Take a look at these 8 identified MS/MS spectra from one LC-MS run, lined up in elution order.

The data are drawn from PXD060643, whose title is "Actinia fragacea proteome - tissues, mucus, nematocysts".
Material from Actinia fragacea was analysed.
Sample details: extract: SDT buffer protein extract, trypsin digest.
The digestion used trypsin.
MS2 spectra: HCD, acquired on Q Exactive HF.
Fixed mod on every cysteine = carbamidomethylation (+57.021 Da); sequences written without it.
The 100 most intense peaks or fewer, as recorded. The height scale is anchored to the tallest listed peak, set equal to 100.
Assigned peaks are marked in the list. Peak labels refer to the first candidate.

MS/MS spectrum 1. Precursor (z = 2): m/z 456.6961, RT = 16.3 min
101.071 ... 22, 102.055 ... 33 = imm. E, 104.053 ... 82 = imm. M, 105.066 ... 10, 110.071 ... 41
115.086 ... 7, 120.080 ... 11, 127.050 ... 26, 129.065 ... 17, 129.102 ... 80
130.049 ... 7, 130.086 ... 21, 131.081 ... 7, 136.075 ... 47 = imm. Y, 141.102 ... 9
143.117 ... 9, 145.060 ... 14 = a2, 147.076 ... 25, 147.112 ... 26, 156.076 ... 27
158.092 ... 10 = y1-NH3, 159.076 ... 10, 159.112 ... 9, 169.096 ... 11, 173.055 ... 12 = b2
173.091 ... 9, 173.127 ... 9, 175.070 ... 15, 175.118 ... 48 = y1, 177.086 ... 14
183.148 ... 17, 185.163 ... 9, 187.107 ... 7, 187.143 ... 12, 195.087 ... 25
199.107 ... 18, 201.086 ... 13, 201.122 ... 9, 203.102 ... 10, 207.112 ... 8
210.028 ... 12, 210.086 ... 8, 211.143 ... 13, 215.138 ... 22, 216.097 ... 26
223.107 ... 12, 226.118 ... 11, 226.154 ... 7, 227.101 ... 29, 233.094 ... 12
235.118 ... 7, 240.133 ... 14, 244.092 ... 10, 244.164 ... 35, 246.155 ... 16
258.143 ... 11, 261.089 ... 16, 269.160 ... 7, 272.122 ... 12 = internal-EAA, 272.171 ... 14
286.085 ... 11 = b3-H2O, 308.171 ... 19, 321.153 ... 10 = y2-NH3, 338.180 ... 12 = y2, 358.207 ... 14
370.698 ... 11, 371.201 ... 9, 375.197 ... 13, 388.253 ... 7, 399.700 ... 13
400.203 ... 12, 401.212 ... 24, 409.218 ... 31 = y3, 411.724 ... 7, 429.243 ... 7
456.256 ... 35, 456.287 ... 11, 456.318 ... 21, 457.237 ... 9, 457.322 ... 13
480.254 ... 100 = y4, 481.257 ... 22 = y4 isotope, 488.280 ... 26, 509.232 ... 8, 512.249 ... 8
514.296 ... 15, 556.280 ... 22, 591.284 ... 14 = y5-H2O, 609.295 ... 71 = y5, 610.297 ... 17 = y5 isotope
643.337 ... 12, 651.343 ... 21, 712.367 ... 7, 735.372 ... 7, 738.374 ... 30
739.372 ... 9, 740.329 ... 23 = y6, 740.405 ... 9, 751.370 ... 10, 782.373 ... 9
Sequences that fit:
  GDMEAAYR (0.99)
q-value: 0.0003
Specificity: one end was not made by the enzyme

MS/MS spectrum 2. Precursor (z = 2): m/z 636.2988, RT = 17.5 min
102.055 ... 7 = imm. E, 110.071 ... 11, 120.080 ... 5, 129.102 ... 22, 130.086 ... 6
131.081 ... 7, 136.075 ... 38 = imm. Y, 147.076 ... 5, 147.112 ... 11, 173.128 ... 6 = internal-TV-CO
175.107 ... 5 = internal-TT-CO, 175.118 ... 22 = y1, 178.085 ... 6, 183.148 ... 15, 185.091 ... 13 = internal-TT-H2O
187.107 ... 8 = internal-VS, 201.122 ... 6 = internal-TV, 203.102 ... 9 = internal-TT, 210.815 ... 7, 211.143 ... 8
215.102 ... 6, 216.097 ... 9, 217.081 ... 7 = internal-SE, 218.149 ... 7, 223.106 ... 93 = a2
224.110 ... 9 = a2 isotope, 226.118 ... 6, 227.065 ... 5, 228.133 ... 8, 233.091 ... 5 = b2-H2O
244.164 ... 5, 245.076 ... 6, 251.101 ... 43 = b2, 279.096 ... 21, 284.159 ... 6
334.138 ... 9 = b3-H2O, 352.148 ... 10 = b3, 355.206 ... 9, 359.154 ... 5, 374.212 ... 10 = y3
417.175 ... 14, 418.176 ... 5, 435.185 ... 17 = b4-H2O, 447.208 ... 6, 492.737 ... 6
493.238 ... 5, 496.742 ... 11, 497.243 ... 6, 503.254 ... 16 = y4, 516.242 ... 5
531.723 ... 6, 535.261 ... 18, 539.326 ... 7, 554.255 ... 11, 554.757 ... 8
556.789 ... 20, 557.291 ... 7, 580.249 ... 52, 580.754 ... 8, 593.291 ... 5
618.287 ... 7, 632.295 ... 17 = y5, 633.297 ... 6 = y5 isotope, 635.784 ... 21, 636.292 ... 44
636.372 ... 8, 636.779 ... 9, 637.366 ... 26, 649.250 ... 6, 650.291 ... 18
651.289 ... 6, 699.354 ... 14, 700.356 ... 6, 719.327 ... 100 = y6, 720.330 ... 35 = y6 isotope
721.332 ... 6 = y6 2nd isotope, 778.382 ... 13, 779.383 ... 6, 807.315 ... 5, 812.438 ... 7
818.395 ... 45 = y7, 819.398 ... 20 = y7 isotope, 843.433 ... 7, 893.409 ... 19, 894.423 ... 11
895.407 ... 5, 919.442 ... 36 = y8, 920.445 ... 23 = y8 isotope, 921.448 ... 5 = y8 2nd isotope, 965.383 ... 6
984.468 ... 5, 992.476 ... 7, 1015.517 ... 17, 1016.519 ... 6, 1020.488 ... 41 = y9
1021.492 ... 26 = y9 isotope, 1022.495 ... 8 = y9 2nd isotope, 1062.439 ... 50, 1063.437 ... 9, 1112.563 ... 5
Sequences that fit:
  SYTTVSEEAQR isolated at M+1 (0.99)
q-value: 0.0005

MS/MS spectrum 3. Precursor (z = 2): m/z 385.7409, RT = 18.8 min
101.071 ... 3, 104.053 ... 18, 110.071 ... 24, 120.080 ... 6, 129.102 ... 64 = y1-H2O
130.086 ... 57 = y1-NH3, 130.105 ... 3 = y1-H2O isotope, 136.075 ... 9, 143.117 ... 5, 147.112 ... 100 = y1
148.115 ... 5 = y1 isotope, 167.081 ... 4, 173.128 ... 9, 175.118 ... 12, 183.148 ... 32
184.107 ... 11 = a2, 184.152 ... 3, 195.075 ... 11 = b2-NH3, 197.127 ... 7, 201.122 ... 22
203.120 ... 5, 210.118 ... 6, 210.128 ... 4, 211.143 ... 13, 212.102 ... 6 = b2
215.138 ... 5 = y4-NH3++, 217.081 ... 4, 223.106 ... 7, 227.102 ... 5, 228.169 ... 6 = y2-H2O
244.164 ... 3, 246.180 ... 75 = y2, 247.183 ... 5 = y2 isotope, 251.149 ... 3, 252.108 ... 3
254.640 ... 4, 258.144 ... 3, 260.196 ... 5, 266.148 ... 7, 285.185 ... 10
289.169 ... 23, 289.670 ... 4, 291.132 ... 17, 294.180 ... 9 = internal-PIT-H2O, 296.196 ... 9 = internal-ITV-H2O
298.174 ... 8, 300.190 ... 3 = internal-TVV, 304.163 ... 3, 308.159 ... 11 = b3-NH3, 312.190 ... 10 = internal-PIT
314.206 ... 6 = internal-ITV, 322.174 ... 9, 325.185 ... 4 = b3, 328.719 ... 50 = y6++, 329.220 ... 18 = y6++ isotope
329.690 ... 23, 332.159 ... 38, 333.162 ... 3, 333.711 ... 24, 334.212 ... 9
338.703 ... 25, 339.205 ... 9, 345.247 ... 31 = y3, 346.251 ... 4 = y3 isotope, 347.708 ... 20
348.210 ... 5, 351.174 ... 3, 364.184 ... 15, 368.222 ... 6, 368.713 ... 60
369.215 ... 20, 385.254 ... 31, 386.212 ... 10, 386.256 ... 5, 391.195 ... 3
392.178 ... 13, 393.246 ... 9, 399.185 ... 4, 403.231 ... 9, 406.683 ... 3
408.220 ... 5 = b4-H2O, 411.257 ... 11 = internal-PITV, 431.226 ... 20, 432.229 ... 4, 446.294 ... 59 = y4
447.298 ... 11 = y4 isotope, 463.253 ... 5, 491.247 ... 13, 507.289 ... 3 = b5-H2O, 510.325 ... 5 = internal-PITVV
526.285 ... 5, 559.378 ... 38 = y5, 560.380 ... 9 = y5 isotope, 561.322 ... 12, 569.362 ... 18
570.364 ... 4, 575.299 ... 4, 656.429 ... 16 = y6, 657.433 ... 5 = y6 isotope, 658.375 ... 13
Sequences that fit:
  NPITVVK (0.99)
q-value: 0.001
Specificity: one end was not made by the enzyme

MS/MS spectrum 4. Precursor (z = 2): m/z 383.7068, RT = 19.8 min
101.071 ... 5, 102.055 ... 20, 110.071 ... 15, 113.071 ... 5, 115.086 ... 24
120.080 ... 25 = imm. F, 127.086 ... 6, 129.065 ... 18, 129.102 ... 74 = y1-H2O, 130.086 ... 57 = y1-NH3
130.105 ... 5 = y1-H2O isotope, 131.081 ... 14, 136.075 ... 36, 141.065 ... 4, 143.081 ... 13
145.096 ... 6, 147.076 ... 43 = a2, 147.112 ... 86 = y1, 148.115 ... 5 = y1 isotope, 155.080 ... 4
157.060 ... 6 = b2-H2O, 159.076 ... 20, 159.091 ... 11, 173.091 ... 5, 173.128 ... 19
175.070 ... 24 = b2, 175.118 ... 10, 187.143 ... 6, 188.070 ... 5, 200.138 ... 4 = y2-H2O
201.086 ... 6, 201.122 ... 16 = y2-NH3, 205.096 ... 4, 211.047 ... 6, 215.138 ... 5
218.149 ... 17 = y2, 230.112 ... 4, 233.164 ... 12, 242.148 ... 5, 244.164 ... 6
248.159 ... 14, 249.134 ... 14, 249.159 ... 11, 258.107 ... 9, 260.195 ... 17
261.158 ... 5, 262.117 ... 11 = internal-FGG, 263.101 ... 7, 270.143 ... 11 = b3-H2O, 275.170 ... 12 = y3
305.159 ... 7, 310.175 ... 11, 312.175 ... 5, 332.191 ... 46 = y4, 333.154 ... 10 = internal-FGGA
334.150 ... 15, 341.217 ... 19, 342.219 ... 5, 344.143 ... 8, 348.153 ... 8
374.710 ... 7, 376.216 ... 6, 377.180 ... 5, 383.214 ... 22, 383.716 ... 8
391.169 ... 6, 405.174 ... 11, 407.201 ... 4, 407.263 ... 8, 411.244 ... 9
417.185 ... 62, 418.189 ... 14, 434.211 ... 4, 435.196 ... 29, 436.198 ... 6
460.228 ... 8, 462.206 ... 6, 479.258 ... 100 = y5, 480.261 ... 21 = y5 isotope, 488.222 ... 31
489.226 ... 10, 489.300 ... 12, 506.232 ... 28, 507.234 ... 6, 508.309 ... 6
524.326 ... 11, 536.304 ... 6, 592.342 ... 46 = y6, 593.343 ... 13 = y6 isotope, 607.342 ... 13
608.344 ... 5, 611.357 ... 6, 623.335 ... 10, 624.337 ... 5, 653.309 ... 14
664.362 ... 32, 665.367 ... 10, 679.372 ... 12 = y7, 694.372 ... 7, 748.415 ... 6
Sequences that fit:
  SSIFGGAK (0.99)
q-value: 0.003

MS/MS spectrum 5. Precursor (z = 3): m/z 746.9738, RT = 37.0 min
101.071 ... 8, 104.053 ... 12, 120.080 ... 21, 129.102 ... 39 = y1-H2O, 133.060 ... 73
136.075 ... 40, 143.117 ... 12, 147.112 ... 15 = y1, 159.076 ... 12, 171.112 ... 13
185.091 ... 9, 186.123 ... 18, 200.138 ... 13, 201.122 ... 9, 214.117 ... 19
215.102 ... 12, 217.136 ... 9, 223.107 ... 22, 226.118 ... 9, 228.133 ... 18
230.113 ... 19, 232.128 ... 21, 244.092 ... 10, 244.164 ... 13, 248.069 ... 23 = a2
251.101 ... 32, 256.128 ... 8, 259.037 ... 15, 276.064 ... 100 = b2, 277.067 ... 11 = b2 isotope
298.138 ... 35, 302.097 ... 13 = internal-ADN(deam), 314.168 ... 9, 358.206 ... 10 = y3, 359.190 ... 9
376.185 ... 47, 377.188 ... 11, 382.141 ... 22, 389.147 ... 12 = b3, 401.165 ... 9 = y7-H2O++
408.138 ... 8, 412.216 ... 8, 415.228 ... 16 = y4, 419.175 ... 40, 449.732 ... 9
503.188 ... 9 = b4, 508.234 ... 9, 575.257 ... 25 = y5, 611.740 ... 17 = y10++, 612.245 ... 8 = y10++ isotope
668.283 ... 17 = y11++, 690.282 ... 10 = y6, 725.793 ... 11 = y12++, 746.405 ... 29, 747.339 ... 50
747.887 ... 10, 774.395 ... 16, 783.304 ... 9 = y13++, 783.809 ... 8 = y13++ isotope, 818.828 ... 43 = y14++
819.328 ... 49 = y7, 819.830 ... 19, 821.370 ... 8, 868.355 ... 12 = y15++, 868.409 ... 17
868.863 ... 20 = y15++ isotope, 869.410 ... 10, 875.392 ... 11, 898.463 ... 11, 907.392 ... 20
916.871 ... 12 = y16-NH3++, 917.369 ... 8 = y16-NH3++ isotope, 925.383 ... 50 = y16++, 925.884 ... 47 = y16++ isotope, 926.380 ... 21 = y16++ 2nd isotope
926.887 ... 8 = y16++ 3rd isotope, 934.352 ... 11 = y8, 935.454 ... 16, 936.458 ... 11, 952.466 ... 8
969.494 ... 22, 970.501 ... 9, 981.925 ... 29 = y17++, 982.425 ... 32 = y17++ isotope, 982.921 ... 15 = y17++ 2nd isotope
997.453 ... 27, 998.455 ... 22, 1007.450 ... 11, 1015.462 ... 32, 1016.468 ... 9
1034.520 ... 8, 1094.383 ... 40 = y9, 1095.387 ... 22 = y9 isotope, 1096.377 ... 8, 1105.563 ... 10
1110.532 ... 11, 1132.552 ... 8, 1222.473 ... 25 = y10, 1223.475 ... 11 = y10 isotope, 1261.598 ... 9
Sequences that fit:
  DCINVADN(deam)IKCDEDCGPNK isolated at M+1 (0.90)

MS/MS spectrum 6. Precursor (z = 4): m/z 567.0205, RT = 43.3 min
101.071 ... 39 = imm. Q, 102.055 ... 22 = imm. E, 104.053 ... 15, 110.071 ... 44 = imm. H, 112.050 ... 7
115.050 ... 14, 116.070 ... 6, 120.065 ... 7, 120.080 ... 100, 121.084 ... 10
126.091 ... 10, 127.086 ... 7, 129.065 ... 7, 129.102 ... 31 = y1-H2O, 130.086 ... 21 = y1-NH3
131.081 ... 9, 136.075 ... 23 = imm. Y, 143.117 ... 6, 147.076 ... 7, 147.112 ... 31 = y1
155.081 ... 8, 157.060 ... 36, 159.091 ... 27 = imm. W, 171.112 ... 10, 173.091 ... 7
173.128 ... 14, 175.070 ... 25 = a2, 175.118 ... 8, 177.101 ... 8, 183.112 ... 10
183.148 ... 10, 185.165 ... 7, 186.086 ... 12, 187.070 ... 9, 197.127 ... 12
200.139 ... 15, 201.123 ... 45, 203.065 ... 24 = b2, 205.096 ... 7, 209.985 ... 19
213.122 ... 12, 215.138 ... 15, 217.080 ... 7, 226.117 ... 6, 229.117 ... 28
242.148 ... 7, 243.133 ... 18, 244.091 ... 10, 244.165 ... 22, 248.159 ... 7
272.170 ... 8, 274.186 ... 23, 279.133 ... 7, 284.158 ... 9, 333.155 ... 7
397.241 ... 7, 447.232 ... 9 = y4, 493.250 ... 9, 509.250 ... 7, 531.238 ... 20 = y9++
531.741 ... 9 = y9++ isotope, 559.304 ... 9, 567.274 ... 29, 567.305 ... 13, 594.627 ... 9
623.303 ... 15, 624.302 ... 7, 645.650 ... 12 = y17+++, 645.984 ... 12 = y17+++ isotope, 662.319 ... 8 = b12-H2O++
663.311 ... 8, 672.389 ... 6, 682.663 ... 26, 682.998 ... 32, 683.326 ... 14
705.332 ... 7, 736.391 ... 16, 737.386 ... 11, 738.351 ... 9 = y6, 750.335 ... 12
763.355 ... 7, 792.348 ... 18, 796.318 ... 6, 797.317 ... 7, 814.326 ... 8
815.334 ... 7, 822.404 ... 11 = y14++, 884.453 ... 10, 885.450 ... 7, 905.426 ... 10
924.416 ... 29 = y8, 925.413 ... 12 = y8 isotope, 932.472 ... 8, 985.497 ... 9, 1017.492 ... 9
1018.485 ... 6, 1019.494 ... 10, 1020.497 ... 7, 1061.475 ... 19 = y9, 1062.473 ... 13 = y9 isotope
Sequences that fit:
  SDQGPHLEQIVHGEYQGGWK (0.90)
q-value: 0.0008
Specificity: one end was not made by the enzyme

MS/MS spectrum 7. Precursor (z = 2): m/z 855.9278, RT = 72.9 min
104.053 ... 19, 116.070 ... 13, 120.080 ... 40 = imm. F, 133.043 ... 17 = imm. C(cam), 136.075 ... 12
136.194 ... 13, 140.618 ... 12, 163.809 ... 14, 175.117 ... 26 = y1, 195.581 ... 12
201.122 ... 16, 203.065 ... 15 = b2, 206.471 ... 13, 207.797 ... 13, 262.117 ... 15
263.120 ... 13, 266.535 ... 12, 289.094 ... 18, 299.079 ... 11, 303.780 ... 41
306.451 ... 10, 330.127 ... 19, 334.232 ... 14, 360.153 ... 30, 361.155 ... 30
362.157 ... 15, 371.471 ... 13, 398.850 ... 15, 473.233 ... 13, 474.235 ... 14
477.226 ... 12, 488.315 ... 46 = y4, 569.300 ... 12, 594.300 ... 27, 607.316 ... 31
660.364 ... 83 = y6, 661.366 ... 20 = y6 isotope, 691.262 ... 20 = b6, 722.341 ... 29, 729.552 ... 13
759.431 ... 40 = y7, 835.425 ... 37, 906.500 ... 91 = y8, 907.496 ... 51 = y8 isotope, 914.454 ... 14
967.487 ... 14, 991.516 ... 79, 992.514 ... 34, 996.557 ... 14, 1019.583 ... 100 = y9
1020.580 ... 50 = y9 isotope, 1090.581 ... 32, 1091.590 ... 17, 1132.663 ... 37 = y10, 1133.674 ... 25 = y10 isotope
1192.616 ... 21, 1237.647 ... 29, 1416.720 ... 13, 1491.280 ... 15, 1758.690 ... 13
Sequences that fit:
  DSSCQILFVGDSLIR isolated at M+1 (0.99)
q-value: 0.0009

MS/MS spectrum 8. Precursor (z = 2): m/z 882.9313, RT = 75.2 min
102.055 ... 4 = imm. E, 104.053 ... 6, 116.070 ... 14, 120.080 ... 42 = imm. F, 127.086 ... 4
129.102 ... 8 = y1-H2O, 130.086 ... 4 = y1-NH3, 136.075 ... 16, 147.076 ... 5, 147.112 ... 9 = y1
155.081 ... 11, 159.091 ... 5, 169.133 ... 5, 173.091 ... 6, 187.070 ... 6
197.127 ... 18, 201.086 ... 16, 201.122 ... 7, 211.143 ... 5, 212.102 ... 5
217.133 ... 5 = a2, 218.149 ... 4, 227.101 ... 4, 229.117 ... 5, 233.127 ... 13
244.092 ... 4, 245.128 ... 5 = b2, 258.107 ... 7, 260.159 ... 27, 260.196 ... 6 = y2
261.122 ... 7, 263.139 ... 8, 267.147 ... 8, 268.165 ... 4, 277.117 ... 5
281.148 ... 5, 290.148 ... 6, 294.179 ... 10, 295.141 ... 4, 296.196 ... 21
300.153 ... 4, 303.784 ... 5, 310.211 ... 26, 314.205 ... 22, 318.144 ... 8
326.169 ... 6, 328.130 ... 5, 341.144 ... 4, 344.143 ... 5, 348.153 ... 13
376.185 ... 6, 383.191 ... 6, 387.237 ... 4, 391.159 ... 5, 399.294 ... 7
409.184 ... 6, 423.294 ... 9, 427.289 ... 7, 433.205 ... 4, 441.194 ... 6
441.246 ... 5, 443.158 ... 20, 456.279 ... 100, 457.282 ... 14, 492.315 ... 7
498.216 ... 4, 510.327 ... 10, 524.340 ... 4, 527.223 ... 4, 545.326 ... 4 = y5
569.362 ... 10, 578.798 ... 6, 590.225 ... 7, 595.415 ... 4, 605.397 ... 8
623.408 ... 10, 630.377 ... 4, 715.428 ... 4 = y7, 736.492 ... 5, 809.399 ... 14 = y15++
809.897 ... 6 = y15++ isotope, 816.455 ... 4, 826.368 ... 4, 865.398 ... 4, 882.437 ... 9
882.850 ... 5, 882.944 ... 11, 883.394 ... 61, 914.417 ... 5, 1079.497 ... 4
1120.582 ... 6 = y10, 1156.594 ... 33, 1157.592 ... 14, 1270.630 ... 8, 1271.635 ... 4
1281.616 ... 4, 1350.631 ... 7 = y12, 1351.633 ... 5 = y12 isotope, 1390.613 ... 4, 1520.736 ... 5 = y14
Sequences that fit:
  FPGLDDFEEGLGEVIK (0.90)
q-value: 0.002
Specificity: one end was not made by the enzyme